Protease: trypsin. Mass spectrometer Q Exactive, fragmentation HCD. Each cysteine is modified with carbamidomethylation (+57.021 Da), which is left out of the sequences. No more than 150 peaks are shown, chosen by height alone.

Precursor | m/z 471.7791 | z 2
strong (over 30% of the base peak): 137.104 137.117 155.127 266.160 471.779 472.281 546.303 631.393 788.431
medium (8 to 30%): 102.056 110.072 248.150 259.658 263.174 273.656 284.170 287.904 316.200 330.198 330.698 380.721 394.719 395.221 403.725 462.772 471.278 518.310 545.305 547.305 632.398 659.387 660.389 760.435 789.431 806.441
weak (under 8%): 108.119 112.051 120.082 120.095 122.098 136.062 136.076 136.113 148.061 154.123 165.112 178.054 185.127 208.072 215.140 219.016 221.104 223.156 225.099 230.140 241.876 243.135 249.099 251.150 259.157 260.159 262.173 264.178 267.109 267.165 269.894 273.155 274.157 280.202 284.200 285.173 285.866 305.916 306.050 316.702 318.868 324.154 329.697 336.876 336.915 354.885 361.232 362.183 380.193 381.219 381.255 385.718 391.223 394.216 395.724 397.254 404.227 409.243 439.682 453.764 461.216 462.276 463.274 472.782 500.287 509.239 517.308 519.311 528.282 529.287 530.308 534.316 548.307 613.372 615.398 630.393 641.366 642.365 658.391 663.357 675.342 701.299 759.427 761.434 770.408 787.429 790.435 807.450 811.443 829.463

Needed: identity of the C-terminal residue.
Lysine, symbol K.

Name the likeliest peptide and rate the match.
#1 IR[Label:13C(6)15N(4)]EHLEK[Label:13C(6)15N(2)] [99%]

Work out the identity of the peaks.
102.056 imm E, 110.072 imm H, 137.117 y1-H2O, 155.127 y1, 215.140 int(LE-CO), 223.156 int(HL-CO), 243.135 int(LE), 249.099 int(EH-H2O), 251.150 int(HL), 263.174 b2-NH3, 264.178 b2-NH3 iso1, 266.160 y2-H2O, 267.109 int(EH), 267.165 y2-H2O iso1, 273.656 b4^2+, 274.157 b4^2+ iso1, 280.202 b2, 284.170 y2, 285.173 y2 iso1, 330.198 b5^2+, 330.698 b5^2+ iso1, 362.183 int(EHL-H2O), 380.193 int(EHL), 385.718 b6-H2O^2+, 394.719 b6^2+, 395.221 b6^2+ iso1, 395.724 b6^2+ iso2, 397.254 y3, 409.243 b3, 462.772 prec-H2O^2+, 463.274 prec-H2O^2+ iso1, 471.779 prec^2+, 472.281 prec^2+ iso1, 472.782 prec^2+ iso2, 509.239 int(EHLE), 518.310 a4, 519.311 a4 iso1, 534.316 y4, 546.303 b4, 547.305 b4 iso1, 548.307 b4 iso2, 631.393 a5, 632.398 a5 iso1, 659.387 b5, 660.389 b5 iso1, 663.357 y5, 760.435 a6, 761.434 a6 iso1, 788.431 b6, 789.431 b6 iso1, 790.435 b6 iso2, 829.463 y6

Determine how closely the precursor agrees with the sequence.
m/z (calc) = 471.7779; error = +2.5 ppm.

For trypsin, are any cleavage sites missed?
Missed sites: 0.

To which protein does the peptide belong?
Keratin, type I cytoskeletal 18 (KRT18, P05783, Homo sapiens), residues 112 to 118; the same sequence is also encoded elsewhere (other genes: 1).